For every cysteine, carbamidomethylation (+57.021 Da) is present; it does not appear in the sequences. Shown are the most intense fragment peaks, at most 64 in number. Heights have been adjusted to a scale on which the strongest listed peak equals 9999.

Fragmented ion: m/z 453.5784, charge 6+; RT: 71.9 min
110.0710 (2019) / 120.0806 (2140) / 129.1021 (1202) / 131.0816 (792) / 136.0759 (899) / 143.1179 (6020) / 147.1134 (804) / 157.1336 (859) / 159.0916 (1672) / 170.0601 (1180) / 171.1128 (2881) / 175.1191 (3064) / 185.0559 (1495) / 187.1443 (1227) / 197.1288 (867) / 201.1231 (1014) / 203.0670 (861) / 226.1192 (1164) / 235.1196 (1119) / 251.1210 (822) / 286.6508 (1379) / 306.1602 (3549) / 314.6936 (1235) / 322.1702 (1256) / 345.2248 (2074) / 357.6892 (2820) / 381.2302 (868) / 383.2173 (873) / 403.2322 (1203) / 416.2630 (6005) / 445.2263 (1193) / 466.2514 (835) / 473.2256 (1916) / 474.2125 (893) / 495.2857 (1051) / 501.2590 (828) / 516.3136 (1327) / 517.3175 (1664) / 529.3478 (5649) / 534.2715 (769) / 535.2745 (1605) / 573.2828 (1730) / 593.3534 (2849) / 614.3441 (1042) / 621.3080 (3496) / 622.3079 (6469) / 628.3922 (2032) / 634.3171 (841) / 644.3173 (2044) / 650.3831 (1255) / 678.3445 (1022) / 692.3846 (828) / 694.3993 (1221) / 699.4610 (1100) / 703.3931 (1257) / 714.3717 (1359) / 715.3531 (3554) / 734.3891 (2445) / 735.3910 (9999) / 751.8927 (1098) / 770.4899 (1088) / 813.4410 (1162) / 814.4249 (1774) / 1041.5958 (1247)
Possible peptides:
1. IGALTAATSAGSTLGEHHPHLTPLAHR (very likely, 90%)
Precursor mass error: +2.3 ppm
Protein: N-acetyl-gamma-glutamyl-phosphate reductase (argC, P9WPZ9)
Taxon: Mycobacterium tuberculosis
Assigned peaks: {"143.1179": "a2+", "175.1191": "y1+", "171.1128": "b2+", "593.3534": "y5+", "110.0710": "imm(H)", "714.3717": "y12-NH3++", "1041.5958": "y9+", "694.3993": "y6+", "383.2173": "y3+", "501.2590": "y13+++"}

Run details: Species of origin: Mycobacterium tuberculosis H37Rv. Digestion protease: trypsin. Data acquired on Orbitrap Eclipse.